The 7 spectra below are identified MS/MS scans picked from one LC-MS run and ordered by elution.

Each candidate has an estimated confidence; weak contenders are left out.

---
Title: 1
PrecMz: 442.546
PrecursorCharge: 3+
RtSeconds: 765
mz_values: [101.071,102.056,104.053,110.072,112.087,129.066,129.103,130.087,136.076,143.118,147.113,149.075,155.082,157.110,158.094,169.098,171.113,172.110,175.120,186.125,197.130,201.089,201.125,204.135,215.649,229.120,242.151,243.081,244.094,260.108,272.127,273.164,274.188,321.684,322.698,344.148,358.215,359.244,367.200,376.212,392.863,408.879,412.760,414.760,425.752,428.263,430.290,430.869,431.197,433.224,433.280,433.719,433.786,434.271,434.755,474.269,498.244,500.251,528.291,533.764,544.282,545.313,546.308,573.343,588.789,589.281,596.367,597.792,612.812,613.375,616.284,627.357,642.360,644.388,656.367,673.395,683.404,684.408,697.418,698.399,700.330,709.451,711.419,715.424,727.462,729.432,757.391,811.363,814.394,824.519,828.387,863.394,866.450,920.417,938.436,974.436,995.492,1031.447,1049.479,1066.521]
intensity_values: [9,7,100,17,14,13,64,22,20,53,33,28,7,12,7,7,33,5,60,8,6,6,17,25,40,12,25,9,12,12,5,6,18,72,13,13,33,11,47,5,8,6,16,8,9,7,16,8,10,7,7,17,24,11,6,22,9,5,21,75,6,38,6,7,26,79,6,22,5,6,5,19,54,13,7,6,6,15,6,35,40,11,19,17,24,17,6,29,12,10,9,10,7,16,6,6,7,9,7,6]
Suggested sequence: MQAEDRIDYGK (99%)
Share of listed intensity explained: 34%
From protein: 6,7-dimethyl-8-ribityllumazine synthase (ribH, P61730)
Peak labels: immonium Q (101.071) | immonium E (102.056) | immonium M (104.053) | immonium R-NH3 (112.087) | y1-H2O (129.103) | y1-NH3 (130.087) | immonium Y (136.076) | y1 (147.113) | y2-H2O (186.125) | y2 (204.135) | b2-NH3 (243.081) | b2 (260.108) | y3 (367.200) | y6²⁺ (376.212) | y7²⁺ (433.719) | y8²⁺ (498.244) | internal DRID (500.251) | y9²⁺ (533.764) | y10-H2O²⁺ (588.789) | y10-NH3²⁺ (589.281) | y10²⁺ (597.792) | y7 (866.450) | y8 (995.492) | y9 (1066.521)
Another precursor seems to contribute: AGDPADLAR (2+, m/z 443.23): b2 (129.066) | y1 (175.120) | b3 (244.094) | y3 (359.244) | y4 (474.269) | y6 (642.360) | y7 (757.391)

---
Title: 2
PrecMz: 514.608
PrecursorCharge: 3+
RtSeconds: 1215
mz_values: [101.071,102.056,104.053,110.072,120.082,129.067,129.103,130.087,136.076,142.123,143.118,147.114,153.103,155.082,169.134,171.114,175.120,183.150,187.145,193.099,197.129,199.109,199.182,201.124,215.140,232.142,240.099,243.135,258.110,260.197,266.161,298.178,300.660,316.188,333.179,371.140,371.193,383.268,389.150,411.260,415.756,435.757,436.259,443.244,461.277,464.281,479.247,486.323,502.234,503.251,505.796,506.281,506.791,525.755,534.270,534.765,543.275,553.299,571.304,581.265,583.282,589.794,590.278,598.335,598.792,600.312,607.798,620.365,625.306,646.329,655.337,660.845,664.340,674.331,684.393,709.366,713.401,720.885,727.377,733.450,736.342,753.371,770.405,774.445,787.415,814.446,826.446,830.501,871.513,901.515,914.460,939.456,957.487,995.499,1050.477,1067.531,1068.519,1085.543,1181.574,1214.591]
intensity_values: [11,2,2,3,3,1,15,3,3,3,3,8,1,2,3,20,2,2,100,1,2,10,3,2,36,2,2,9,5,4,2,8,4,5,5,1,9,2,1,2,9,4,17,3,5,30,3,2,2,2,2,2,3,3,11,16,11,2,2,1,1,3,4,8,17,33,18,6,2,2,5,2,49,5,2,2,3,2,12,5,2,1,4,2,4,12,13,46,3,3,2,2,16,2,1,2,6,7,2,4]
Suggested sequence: TIIEQMVEHKGEK (99%)
Share of listed intensity explained: 57%
From protein: Aspartyl/glutamyl-tRNA(Asn/Gln) amidotransferase subunit B (gatB, P61350)
Peak labels: immonium Q (101.071) | immonium E (102.056) | immonium M (104.053) | immonium H (110.072) | y1-H2O (129.103) | y1-NH3 (130.087) | y1 (147.114) | a2 (187.145) | b2-H2O (197.129) | b2 (215.140) | internal EQ-H2O (240.099) | internal IE (243.135) | internal EQ (258.110) | internal HK (266.161) | y3 (333.179) | internal EQM-H2O (371.140) | internal IEQ (371.193) | internal EQM (389.150) | y4 (461.277) | y8²⁺ (479.247) | internal IEQM (502.234) | y9-H2O²⁺ (534.270) | y9-NH3²⁺ (534.765) | y9²⁺ (543.275) | y5 (598.335) | y10-H2O²⁺ (598.792) | y10²⁺ (607.798) | y11-H2O²⁺ (655.337) | y11²⁺ (664.340) | y6-H2O (709.366) | y12²⁺ (720.885) | y6 (727.377) | y7 (826.446) | y8 (957.487) | y9-H2O (1067.531) | y9-NH3 (1068.519) | y9 (1085.543) | y10 (1214.591)

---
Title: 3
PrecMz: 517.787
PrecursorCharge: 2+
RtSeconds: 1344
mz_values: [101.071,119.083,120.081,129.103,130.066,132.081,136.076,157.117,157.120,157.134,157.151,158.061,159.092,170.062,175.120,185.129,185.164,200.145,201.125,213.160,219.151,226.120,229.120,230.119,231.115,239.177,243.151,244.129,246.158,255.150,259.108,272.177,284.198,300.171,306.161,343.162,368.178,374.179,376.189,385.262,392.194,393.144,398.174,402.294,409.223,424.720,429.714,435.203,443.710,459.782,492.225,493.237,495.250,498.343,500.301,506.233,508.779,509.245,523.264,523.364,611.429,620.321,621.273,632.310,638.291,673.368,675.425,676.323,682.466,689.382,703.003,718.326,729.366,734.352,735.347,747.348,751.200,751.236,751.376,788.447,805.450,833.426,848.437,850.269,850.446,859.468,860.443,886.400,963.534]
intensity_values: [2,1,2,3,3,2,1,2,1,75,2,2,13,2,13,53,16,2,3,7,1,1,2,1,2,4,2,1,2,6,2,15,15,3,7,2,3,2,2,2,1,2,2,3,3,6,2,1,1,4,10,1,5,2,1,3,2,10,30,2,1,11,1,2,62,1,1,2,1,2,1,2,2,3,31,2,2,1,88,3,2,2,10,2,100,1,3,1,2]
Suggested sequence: AIVLDNYAR (99%)
Share of listed intensity explained: 68%
From protein: Protein HflC (DVU_0683, Q72E95)
Peak labels: immonium Y (136.076) | a2 (157.134) | y1 (175.120) | b2 (185.129) | internal IV-CO (185.164) | internal LD-CO (201.125) | internal IV (213.160) | internal LD (229.120) | y2 (246.158) | b3 (284.198) | internal LDN (343.162) | y6²⁺ (376.189) | y3-NH3 (392.194) | internal DNY (393.144) | y3 (409.223) | y4-NH3 (506.233) | parent-H2O²⁺ (508.779) | y4 (523.264) | y5 (638.291) | y6-NH3 (734.352) | y6 (751.376) | y7-NH3 (833.426) | y7 (850.446) | y8 (963.534)

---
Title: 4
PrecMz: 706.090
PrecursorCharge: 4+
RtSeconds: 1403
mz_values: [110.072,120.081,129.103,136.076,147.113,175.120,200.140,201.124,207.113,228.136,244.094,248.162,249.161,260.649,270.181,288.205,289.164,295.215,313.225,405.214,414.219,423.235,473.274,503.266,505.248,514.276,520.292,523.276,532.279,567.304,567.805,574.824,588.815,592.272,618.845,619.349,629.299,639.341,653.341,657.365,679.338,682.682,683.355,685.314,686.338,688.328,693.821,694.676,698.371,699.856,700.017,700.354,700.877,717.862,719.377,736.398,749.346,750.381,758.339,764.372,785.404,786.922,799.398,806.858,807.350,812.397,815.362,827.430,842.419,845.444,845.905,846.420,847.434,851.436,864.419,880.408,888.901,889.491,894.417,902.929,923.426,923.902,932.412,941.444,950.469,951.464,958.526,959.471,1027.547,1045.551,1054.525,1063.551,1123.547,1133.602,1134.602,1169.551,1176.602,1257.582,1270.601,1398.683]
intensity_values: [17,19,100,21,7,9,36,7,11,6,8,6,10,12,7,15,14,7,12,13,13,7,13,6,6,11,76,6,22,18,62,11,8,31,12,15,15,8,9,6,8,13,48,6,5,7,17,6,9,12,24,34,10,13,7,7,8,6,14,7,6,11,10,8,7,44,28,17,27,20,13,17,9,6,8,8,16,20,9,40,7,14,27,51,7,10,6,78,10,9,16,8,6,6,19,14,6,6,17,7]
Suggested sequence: SGKLSPSTSISFNEESNDVHISTDGGR (99%)
Share of listed intensity explained: 26%
From protein: DNA-directed RNA polymerase subunit beta (rpoB1, Q6LXI9)
Peak labels: immonium H (110.072) | immonium F (120.081) | y1 (175.120) | b5-H2O²⁺ (228.136) | y3 (289.164) | b9-H2O²⁺ (414.219) | b5 (473.274) | y5 (505.248) | b11-H2O²⁺ (514.276) | b11²⁺ (523.276) | y6 (592.272) | y12²⁺ (629.299) | b7-H2O (639.341) | b7 (657.365) | y13-NH3²⁺ (685.314) | y7-NH3 (688.328) | y13²⁺ (693.821) | y14-H2O²⁺ (749.346) | y14²⁺ (758.339) | y15-NH3²⁺ (806.858) | y15²⁺ (815.362) | b9-H2O (827.430) | y8 (842.419) | b9 (845.444) | y16²⁺ (888.901) | y17-H2O²⁺ (923.426) | y17-NH3²⁺ (923.902) | y17²⁺ (932.412) | b10 (958.526) | b11-H2O (1027.547) | b11 (1045.551) | y12 (1257.582)
Another precursor seems to contribute: AKLNYEKTDIEEYPTFR (3+, m/z 706.36): b2 (200.140) | b3 (313.225) | y3 (423.235) | y4 (520.292) | y5 (683.355) | b6 (719.377) | y6 (812.397) | y7 (941.444) | y8 (1054.525) | b9 (1063.551) | y9 (1169.551) | y10 (1270.601)

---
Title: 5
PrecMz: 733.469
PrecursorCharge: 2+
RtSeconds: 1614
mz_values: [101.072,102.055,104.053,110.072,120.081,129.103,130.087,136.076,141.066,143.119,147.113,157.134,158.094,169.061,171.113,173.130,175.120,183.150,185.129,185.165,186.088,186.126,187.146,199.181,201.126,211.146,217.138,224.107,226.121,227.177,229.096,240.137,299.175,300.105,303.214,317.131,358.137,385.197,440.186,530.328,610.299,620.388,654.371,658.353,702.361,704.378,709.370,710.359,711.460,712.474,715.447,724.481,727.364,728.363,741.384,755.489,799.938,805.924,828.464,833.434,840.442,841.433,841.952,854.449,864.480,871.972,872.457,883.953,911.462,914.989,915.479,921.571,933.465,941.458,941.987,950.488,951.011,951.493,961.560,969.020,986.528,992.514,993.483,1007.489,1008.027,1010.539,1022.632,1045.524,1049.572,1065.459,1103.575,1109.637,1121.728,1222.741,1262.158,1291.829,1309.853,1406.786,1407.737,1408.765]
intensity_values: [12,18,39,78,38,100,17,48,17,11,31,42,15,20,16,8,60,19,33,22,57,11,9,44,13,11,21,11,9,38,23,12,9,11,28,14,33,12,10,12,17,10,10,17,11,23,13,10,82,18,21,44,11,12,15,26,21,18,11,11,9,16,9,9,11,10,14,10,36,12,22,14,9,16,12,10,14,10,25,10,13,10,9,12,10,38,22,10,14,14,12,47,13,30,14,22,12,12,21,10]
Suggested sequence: LILSTARPGIVIGR (90%)
Share of listed intensity explained: 20%
From protein: Small ribosomal subunit protein uS3 (rpsC, Q72CH4)
Peak labels: y1-NH3 (158.094) | y1 (175.120) | a2 (199.181) | b2 (227.177) | y12²⁺ (620.388) | y7 (711.460) | parent-H2O²⁺ (724.481) | b7 (755.489) | y9-NH3 (921.571) | b10 (1022.632) | b11 (1121.728) | y12-NH3 (1222.741) | b13 (1291.829)

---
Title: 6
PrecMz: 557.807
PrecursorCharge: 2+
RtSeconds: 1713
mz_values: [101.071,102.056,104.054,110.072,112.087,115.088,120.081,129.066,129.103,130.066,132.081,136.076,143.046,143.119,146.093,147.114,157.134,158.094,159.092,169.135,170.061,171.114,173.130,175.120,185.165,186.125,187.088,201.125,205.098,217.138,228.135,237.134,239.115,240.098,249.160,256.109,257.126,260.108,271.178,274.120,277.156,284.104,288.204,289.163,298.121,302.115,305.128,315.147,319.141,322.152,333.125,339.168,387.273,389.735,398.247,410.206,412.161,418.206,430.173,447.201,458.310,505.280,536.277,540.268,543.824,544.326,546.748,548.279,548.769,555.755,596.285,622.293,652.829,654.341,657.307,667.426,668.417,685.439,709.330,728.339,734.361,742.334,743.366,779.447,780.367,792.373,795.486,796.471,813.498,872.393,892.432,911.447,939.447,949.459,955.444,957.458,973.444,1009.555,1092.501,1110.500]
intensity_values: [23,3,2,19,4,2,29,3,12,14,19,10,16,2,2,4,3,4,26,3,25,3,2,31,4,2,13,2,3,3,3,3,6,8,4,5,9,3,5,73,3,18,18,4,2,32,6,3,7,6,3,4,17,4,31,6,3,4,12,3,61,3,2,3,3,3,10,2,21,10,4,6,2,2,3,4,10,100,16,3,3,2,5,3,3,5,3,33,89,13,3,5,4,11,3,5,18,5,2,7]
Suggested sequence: DWQQVAVIR (99%)
Share of listed intensity explained: 54%
From protein: Pantothenate synthetase (panC, Q729A4)
Peak labels: immonium Q (101.071) | immonium R-NH3 (112.087) | internal VA-CO (143.119) | y1-NH3 (158.094) | immonium W (159.092) | internal VA (171.114) | y1 (175.120) | internal QV (228.135) | internal QQ (257.126) | y2-NH3 (271.178) | a2 (274.120) | b2-H2O (284.104) | y2 (288.204) | b2 (302.115) | internal WQ (315.147) | y3 (387.273) | b3-H2O (412.161) | b3 (430.173) | y4 (458.310) | b5 (657.307) | y6-NH3 (668.417) | y6 (685.439) | b6 (728.339) | y7-NH3 (796.471) | y7 (813.498)

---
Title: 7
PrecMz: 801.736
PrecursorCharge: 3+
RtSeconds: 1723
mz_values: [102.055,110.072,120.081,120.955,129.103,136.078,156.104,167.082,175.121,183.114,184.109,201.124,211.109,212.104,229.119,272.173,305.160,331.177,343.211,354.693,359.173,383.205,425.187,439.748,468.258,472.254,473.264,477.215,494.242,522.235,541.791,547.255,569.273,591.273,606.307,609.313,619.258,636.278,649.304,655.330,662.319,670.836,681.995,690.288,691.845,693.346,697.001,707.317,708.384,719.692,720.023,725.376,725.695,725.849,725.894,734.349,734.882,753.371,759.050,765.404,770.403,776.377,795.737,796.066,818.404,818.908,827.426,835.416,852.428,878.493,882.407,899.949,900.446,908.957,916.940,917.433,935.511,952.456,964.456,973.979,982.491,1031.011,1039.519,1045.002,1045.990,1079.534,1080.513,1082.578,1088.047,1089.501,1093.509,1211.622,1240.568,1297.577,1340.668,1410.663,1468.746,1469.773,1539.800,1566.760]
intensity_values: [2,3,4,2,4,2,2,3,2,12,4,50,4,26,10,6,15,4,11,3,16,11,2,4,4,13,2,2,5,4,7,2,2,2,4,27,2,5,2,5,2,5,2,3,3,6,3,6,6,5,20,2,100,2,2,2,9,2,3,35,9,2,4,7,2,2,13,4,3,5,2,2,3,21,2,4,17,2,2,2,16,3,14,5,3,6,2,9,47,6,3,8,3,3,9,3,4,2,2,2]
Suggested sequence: EVPNFYNAKEEFGIGVHEAPR (99%)
Share of listed intensity explained: 79%
From protein: Coenzyme F420 hydrogenase subunit alpha (fruA, Q6LXG9)
Peak labels: a1 (102.055) | immonium H (110.072) | immonium F (120.081) | immonium Y (136.078) | y1 (175.121) | internal PN-CO (184.109) | a2 (201.124) | b2-H2O (211.109) | internal PN (212.104) | b2 (229.119) | y2 (272.173) | y5²⁺ (305.160) | y3 (343.211) | y6²⁺ (354.693) | internal PNF (359.173) | y7²⁺ (383.205) | internal NFY (425.187) | y8²⁺ (439.748) | y9²⁺ (468.258) | y4 (472.254) | internal PNFY (522.235) | y10²⁺ (541.791) | b5-H2O (569.273) | y5 (609.313) | internal PNFYN (636.278) | y12-NH3²⁺ (662.319) | y12²⁺ (670.836) | y18³⁺ (693.346) | internal PNFYNA (707.317) | y6 (708.384) | y19³⁺ (725.695) | y13²⁺ (734.882) | y7 (765.404) | y14²⁺ (770.403) | parent-H2O³⁺ (795.737) | parent-H2O³⁺+i (796.066) | y15-NH3²⁺ (818.908) | y15²⁺ (827.426) | y8 (878.493) | y16-H2O²⁺ (899.949) | y16-NH3²⁺ (900.446) | y16²⁺ (908.957) | y9 (935.511) | y17-NH3²⁺ (973.979) | y17²⁺ (982.491) | y18²⁺ (1039.519) | y19-NH3²⁺ (1079.534) | y10 (1082.578) | y19²⁺ (1088.047) | y11 (1211.622) | y12 (1340.668) | y14 (1539.800)

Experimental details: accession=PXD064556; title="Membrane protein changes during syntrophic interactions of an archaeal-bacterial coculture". Species in the dataset: Nitratidesulfovibrio vulgaris str. Hildenborough and Methanococcus maripaludis S2. The study examines how membrane proteins change when the methanogenic archaeon Methanococcus maripaludis grows in syntrophic coculture with the bacterium Desulfovibrio vulgaris. Monocultures of each partner and cocultures were grown anaerobically in CCMA medium to stationary phase, in 5 biological replicates each, and analysed by label-free proteomics. Sample conditions: material: whole cells; medium: CCMA medium, anaerobic, 37 °C; time: stationary phase. Proteolytic enzyme: trypsin. MS/MS on Orbitrap Exploris 480, fragmentation by HCD.